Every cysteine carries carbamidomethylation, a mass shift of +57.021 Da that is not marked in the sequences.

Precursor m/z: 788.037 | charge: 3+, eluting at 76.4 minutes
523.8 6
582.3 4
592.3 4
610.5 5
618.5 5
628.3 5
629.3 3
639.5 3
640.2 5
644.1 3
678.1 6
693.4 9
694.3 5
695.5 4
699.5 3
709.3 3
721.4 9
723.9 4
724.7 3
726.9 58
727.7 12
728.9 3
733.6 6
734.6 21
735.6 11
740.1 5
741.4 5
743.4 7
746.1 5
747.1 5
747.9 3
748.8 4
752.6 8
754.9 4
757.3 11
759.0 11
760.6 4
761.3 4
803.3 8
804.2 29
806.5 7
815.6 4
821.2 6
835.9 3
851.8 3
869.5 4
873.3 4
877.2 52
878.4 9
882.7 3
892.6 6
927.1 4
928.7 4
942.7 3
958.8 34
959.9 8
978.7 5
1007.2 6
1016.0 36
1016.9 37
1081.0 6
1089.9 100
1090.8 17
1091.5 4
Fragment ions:
y5 618.5
y12^2 693.4
y18^3 726.9
b6 757.3
y15^2 877.2
y16^2 958.8
y17^2 1016.0
y18^2 1089.9
Possible sequences:
1. ALFDYFGYSHDGKQDQEITK: 90%
Modifications: none
Explained intensity: 45%
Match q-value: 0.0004
Source protein: Apolipoprotein B (APOB, A0A8V0XV56)
Order not fixed by the main ion series: A1-L2, G7-Y8, S9-D15, Q16-K20

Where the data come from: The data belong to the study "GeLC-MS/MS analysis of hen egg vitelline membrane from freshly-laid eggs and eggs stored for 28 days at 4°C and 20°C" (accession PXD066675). In terms of species, the sample is from Gallus gallus. Conditions of this sample: strain: Lohmann Tradition laying hens; material: egg vitelline membrane; time: 0 days (freshly laid); treatment: none (freshly laid). Digestion was done with trypsin. Measured on LTQ Orbitrap Velos. Expect fragment mass errors of up to 0.5 m/z.